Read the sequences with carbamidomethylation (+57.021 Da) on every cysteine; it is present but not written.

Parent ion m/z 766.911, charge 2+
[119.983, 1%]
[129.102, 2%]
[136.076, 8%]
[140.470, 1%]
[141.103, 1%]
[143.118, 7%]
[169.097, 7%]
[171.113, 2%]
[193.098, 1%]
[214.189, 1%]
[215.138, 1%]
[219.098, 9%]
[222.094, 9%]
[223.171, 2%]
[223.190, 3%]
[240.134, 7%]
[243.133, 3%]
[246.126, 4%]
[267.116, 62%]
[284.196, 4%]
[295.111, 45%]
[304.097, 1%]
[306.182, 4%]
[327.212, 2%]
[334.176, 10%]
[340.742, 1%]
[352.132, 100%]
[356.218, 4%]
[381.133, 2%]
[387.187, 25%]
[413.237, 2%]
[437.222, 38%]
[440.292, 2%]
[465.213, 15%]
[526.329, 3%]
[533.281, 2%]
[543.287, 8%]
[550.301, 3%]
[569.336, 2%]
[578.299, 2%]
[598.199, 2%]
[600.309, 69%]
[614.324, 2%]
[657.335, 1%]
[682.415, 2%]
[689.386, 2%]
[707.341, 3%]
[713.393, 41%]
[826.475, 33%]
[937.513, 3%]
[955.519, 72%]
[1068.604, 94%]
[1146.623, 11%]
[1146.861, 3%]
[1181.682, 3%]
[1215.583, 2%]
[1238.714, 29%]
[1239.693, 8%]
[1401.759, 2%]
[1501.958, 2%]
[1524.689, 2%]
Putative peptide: MYGIIELLGRPAAE
Confidence in the match: 99%
Cleavages seen: 11 of 13
Taxon: Nitrososphaera viennensis
Observed mass: 1531.807 Da
Residues whose order the peaks leave open: P11-A12, A13-E14
Explained peaks:
[119.983, 1%] ?
[129.102, 2%] ?
[136.076, 8%] imm(Y)
[140.470, 1%] ?
[141.103, 1%] int. PA-CO
[143.118, 7%] int. GI-CO
[169.097, 7%] int. PA
[171.113, 2%] int. GI
[193.098, 1%] ?
[214.189, 1%] ?
[215.138, 1%] int. IE-CO
[219.098, 9%] y2
[222.094, 9%] ?
[223.171, 2%] ?
[223.190, 3%] ?
[240.134, 7%] int. PAA
[243.133, 3%] int. IE
[246.126, 4%] ?
[267.116, 62%] a2
[284.196, 4%] int. GII
[295.111, 45%] b2
[304.097, 1%] ?
[306.182, 4%] ?
[327.212, 2%] int. LGR
[334.176, 10%] int. YGI
[340.742, 1%] ?
[352.132, 100%] b3
[356.218, 4%] int. IIE
[381.133, 2%] ?
[387.187, 25%] y4
[413.237, 2%] int. GIIE
[437.222, 38%] a4
[440.292, 2%] ?
[465.213, 15%] b4
[526.329, 3%] ?
[533.281, 2%] ?
[543.287, 8%] y5
[550.301, 3%] a5
[569.336, 2%] ?
[578.299, 2%] b5
[598.199, 2%] ?
[600.309, 69%] y6
[614.324, 2%] ?
[657.335, 1%] ?
[682.415, 2%] ?
[689.386, 2%] ?
[707.341, 3%] b6
[713.393, 41%] y7
[826.475, 33%] y8
[937.513, 3%] y9-H2O
[955.519, 72%] y9
[1068.604, 94%] y10
[1146.623, 11%] b10
[1146.861, 3%] ?
[1181.682, 3%] y11
[1215.583, 2%] ?
[1238.714, 29%] y12
[1239.693, 8%] ?
[1401.759, 2%] y13
[1501.958, 2%] ?
[1524.689, 2%] ?

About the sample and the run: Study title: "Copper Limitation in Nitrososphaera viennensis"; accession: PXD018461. Taxonomy: Nitrososphaera viennensis EN76. Sample conditions: strain: EN76; material: cells; treatment: copper limitation (TETA chelator); time: 13 days; extract: TRIzol protein extract. Digestion: trypsin. Instrument: Q Exactive Plus. Processing: isotope clusters collapsed and converted to charge 1; other peaks left as measured.